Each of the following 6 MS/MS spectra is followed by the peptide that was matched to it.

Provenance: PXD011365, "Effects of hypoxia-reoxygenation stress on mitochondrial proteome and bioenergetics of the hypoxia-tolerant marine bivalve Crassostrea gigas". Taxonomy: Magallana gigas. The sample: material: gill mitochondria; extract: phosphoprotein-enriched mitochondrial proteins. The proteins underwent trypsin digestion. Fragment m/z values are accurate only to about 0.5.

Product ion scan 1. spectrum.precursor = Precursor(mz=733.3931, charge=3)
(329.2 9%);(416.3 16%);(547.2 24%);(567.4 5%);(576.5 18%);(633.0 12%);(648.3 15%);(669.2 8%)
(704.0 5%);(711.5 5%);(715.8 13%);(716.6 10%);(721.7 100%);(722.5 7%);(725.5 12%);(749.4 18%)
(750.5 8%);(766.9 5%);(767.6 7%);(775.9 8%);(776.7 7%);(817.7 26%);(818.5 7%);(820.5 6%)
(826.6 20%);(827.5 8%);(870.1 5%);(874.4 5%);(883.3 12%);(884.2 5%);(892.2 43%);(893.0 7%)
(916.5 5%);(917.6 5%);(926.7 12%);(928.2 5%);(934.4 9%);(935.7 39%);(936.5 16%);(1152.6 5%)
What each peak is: y3 329.2 | y4 416.3 | y5 547.2 | b10-H2O^2 567.4 | b5 or b10^2 576.5 | b11^2 633.0 | y6 648.3 | b13^2 725.5 | y7 749.4 | y7 M+1 750.5 | b14-H2O^2 766.9 | b14^2 775.9 | b15-H2O^2 817.7 | y8 820.5 | b15^2 826.6 | b16^2 892.2 | y9-H2O 916.5 | b17-H2O^2 926.7 | y17-H2O^2 928.2 | y9 934.4 | b17^2 935.7
Call: VILLHVPESYINATTMSPGR, probability 90%
Precursor error: +0.4 ppm | Explained intensity: 57% | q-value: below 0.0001

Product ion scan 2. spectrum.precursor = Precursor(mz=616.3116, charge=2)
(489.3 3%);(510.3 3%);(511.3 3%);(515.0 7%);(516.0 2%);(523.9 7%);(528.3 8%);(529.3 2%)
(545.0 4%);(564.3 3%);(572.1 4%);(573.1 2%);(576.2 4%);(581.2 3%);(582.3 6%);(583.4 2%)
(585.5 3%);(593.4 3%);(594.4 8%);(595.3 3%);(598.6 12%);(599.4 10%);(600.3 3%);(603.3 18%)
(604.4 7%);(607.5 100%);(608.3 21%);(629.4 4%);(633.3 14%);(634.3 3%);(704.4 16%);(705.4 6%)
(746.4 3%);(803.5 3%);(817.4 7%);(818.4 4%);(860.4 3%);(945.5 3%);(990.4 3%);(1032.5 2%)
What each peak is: y4-NH3 489.3 | b5-H2O 510.3 | b5-NH3 511.3 | b5 528.3 | b5 M+1 529.3 | y5 603.3 | y5 M+1 604.4 | parent-H2O^2 607.5 | b6 629.4 | y6 704.4 | y6 M+1 705.4 | y7 817.4 | y7 M+1 818.4 | y8 945.5
Call: ANTQLTPEETK, probability 99%
Precursor error: -0.4 ppm | Explained intensity: 57% | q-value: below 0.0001 | Protein's organism: Magallana gigas

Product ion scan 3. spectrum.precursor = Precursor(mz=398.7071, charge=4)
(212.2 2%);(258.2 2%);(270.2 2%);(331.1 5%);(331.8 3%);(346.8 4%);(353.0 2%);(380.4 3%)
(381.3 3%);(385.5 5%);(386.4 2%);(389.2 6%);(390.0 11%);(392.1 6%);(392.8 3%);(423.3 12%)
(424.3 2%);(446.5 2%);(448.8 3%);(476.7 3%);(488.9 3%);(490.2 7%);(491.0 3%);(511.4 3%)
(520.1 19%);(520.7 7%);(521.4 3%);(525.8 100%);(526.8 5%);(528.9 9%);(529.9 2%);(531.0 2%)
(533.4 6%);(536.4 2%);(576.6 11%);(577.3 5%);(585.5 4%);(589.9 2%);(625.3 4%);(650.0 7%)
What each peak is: y3 423.3 | y3 M+1 424.3 | b8^2 528.9 | y4 536.4 | b9-H2O^2 576.6
Call: QRELDREELFEK, probability 90%
Precursor error: -0.6 ppm | Explained intensity: 13% | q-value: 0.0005

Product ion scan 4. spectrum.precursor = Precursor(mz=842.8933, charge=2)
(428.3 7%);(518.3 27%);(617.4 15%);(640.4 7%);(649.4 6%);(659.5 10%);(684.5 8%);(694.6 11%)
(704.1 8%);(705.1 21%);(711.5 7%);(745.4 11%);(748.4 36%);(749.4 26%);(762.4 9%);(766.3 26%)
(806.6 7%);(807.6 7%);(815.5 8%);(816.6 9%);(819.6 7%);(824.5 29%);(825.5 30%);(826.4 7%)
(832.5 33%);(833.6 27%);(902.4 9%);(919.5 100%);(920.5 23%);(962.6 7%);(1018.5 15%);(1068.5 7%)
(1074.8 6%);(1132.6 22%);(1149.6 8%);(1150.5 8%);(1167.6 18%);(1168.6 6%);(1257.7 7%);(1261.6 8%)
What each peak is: y4 518.3 | y5 617.4 | b5-H2O 649.4 | y12^2 705.1 | y6 745.4 | b6-H2O 748.4 | b6 766.3 | y7-NH3 815.5 | y7 832.5 | y8-NH3 902.4 | y8 919.5 | y8 M+1 920.5 | y9 1018.5 | b9 1068.5 | y10 1132.6 | b10-H2O 1149.6 | b10 1167.6 | b10 M+1 1168.6 | y11 1261.6
Call: EFFENVSSQVNEQK, probability 99%
Precursor error: -1.2 ppm | Explained intensity: 62% | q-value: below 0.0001

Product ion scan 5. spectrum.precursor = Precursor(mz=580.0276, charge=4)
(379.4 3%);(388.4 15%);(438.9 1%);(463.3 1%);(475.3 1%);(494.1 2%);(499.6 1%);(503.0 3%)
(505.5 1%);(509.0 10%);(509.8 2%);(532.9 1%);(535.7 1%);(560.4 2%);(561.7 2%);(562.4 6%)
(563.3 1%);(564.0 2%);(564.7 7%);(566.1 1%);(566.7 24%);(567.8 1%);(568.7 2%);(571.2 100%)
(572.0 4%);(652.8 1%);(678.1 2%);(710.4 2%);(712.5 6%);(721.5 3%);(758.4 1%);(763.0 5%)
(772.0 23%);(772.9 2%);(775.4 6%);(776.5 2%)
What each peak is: y7^2 388.4 | y10-H2O^2 or b14-H2O^3 509.0 | y13^2 710.4 | b13^2 721.5 | b14^2 772.0 | y7 775.4 | y7 M+1 776.5
Call: ERPEPSSDQKEASTPSQTSQK, probability 90%
Precursor error: -0.7 ppm | Explained intensity: 25% | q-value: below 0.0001 | Protein's organism: Magallana gigas

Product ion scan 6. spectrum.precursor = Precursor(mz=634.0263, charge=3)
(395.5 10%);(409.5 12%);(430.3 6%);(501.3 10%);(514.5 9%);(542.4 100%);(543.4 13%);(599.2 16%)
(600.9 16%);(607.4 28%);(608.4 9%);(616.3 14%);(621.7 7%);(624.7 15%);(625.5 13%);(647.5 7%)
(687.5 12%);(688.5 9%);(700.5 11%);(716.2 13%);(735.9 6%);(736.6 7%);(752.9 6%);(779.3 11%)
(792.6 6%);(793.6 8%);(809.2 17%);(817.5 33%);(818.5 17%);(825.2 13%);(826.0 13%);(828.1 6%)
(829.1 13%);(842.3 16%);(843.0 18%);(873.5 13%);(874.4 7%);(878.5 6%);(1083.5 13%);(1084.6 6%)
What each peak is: b7^2 409.5 | y4 430.3 | y5 501.3 | b9^2 514.5 | y11^2 542.4 | y12^2 or b11-NH3^2 599.2 | b5 or b11^2 607.4 | y13^2 647.5 | y7 687.5 | b13^2 700.5 | y14^2 716.2 | b14^2 735.9 | b15^2 792.6 | b7 817.5 | b7 M+1 818.5 | b16^2 828.1 | y16^2 829.1 | y9 873.5 | y9 M+1 874.4 | y11 1083.5
Call: DKLIHPIPIGEGEALAAR, probability 99%
Precursor error: -0.4 ppm | Explained intensity: 60% | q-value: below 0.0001